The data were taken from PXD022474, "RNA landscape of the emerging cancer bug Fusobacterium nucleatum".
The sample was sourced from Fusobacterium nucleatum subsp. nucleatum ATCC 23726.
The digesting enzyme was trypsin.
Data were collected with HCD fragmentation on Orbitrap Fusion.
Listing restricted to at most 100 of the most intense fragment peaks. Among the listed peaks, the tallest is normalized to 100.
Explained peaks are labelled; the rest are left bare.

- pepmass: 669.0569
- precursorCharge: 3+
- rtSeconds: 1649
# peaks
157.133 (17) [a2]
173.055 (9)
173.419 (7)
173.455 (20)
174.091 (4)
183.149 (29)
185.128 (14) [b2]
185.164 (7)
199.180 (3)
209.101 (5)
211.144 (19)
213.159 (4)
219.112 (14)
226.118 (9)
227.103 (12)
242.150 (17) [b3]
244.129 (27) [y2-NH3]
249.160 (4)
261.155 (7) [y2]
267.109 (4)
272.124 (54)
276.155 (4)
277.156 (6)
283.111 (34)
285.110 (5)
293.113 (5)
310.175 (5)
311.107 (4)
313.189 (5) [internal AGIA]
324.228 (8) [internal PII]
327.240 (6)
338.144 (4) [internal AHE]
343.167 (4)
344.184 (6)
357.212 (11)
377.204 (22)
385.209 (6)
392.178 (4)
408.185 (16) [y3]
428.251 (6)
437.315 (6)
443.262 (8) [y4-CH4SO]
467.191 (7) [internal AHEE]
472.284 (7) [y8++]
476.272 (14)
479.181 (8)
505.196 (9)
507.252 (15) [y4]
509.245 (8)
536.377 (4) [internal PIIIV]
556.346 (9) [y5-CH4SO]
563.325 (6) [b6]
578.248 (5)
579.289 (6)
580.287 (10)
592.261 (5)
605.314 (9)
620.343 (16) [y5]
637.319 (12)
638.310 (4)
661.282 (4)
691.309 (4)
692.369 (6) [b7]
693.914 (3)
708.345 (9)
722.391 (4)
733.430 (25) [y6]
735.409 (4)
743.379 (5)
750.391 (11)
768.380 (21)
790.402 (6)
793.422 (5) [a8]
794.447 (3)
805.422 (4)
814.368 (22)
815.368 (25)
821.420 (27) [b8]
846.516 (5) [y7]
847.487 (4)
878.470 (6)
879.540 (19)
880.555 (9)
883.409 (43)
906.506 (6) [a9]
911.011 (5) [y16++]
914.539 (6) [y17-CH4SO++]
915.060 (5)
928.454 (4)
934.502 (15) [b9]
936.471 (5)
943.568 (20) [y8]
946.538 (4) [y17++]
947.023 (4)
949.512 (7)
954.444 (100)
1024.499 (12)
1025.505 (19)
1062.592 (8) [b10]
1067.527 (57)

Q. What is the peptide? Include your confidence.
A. IAGIAHEELKPIIIVM(+15.99)NK, near certain

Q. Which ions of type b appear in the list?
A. b2, b3, b6, b7, b8, b9 and b10.